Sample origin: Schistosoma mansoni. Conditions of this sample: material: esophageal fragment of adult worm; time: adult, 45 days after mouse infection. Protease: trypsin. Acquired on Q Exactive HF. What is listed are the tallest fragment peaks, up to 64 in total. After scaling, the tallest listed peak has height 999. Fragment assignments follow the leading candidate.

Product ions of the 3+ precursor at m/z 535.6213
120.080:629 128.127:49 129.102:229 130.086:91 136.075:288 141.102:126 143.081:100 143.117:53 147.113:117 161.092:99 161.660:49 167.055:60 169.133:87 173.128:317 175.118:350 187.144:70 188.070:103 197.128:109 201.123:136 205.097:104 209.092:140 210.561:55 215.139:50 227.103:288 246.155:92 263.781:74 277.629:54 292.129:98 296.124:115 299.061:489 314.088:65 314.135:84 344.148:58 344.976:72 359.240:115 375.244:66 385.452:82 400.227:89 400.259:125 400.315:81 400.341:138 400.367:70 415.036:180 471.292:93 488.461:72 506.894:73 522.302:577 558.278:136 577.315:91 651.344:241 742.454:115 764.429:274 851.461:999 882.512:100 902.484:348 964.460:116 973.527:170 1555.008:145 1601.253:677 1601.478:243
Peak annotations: 175.118: y(1) +R | 246.155: y(2) +A | 359.240: y(3) +I | 522.302: y(4) +Y | 651.344: y(5) +E | 764.429: y(6) +L | 851.461: y(7) +S | 215.139: b(2) +LT | 558.278: b(5) +VED | 197.128: b(2)-H2O | 187.144: a(2) | 136.075: imm(Y)
Peptide: LTVEDPVSLEYIAR [0.99]
Modified residues: none; Protein: Proteasome subunit alpha type (G4LZ69); Residues: 98-111; Precursor neutral mass: 1603.842 Da